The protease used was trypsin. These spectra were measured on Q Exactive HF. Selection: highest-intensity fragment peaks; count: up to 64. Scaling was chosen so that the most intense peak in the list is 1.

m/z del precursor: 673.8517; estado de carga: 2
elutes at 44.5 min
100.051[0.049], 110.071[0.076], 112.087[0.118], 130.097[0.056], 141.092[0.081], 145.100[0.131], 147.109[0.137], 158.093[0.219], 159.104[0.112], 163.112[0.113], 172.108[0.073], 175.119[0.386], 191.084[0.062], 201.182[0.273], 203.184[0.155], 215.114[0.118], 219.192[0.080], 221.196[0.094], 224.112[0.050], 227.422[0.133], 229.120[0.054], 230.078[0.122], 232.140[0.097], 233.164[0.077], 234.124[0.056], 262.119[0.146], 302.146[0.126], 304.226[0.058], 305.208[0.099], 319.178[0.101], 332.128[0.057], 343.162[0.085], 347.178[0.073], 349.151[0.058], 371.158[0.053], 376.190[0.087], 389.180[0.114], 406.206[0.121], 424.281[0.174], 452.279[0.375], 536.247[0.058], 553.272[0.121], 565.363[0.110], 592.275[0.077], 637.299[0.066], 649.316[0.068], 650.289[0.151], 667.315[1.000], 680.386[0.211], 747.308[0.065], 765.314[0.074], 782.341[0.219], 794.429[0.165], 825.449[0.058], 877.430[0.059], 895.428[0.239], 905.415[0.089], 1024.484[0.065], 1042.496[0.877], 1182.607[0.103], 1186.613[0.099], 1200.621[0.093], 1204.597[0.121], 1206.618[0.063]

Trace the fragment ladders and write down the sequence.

The 2+ precursor ion, m/z 673.8517, has neutral mass 1345.689 Da.

Starting from water plus a proton (19.018), the y series reads from the C-terminus:
y1 175.119: +156.101 = R
y2 232.140: +57.021 = G
y3 319.178: +87.038 = S
y4 406.206: +87.028 = S
y5 553.272: +147.066 = F
y6 667.315: +114.043 = N
y7 782.341: +115.026 = D
y8 895.428: +113.087 = L/I
From the end of the y ladder to the whole peptide (MH+): 451.27 = F with the terminal +304.21

b-ion ladder, read starting at the N-terminus, from a single proton (1.007):
b1 452.279: +451.272 = F with the terminal +304.21
b2 565.363: +113.084 = L/I
b3 680.386: +115.023 = D
b4 794.429: +114.043 = N

(+304.21)-FLDNFSSGR, calculated mass 1345.693 Da, is the peptide that was matched. Telling L from I takes more than these masses.

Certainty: firm
Annotated peaks:
* 112.087 = imm R-NH3
* 158.093 = y1-NH3
* 175.119 = y1
* 215.114 = y2-NH3
* 229.120 = int. LD
* 230.078 = int. DN
* 232.140 = y2
* 234.124 = int. NF-CO
* 262.119 = int. NF
* 302.146 = y3-NH3
* 319.178 = y3
* 343.162 = int. LDN
* 349.151 = int. NFS
* 389.180 = y4-NH3
* 406.206 = y4
* 424.281 = a1
* 452.279 = b1
* 536.247 = y5-NH3
* 553.272 = y5
* 565.363 = b2
* 649.316 = y6-H2O
* 650.289 = y6-NH3
* 667.315 = y6
* 680.386 = b3
* 765.314 = y7-NH3
* 782.341 = y7
* 794.429 = b4
* 877.430 = y8-H2O
* 895.428 = y8